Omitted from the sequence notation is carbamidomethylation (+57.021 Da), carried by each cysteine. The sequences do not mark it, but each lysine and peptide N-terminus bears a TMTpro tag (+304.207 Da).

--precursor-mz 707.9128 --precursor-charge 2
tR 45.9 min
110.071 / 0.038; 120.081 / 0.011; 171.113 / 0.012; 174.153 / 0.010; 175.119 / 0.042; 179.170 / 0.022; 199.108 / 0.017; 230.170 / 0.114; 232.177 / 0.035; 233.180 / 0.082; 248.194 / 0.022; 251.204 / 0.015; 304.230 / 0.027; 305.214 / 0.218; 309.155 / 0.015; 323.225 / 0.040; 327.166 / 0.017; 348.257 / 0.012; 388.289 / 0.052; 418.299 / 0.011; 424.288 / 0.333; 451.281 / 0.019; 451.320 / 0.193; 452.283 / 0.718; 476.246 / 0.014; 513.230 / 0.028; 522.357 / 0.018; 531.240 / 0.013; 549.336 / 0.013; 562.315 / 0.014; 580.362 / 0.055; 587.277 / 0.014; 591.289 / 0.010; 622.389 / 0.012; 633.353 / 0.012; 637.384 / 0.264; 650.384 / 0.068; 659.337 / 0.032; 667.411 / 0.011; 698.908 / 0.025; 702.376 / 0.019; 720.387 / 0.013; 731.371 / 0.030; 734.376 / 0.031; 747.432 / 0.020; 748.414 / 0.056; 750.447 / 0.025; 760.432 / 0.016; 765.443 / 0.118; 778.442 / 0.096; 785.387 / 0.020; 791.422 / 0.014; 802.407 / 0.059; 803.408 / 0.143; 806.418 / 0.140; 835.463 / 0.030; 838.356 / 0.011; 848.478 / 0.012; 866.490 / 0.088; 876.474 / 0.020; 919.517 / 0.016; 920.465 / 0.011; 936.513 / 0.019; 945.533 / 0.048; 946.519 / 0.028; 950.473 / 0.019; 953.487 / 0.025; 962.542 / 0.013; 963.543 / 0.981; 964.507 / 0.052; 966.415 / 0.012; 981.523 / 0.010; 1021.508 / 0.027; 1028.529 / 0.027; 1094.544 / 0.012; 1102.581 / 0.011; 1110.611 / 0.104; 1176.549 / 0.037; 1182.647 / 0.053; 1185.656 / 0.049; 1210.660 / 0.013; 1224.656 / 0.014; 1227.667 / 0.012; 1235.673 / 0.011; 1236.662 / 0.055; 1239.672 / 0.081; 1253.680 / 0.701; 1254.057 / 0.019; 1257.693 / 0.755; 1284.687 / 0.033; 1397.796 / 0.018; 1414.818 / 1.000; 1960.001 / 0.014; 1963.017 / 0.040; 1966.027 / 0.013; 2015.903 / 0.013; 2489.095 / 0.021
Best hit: FPTQGEK, near certain
PTMs: only the fixed ones
Formula: C52[13C]14H105N11[15N]4O18
Calculated monoisotopic mass: 1413.8113 Da
Matched intensity: 57%
Cleavages seen: 6 of 6
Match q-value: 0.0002
Order taken from the database: none
Fragment ions: immonium F = 120.08 | internal PT-CO = 171.11 | internal PT = 199.11 | cleaved tag = 305.21 | internal PTQ-H2O = 309.16 | internal PTQ = 327.17 | a1 = 424.29 | y1 = 451.32 | b1 = 452.28 | internal PTQGE = 513.23 | b2 = 549.34 | y2 = 580.36 | a3 = 622.39 | y3 = 637.38 | b3 = 650.38 | precursor-H2O 2+ = 698.91 | y4-H2O = 747.43 | y4-NH3 = 748.41 | a4 = 750.45 | b4-H2O = 760.43 | y4 = 765.44 | b4 = 778.44 | b5 = 835.46 | y5-H2O = 848.48 | y5 = 866.49 | a6 = 936.51 | y6-H2O = 945.53 | y6-NH3 = 946.52 | y6 = 963.54 | b6 = 964.51 | precursor = 1414.82

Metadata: The sample was sourced from Rattus norvegicus. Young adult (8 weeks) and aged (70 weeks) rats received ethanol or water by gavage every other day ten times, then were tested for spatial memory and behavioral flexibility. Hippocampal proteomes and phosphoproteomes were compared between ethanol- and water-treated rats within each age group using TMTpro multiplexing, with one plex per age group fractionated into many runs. The sample: material: hippocampus; time: aged (70 weeks old at start); tmt mix: ethanol gavage and water gavage rats; fraction: 8. Proteins were subjected to digestion with trypsin. Instrument | Q Exactive HF.